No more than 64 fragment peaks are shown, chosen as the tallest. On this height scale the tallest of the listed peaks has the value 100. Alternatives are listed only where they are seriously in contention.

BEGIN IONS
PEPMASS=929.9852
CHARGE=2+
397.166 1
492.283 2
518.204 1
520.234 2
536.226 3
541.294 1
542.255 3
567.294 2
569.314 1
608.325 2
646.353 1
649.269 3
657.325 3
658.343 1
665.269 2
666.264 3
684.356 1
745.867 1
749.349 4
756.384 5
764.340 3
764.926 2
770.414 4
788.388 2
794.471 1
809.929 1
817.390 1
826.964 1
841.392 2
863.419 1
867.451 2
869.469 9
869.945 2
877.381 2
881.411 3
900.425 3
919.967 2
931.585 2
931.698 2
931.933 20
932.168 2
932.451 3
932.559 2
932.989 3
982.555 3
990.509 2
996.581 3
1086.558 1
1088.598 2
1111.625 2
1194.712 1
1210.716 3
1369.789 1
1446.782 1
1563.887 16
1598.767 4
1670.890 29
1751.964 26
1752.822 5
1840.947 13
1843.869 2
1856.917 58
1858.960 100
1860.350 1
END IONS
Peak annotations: -
Best match: no confident match

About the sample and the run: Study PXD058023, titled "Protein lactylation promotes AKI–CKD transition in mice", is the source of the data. The sample derives from Mus musculus. Sample details: material: kidney. The protease here was trypsin. Measured on timsTOF Pro. The peak lists were processed by MaxQuant, which moves fragments of known charge to their 1+ m/z.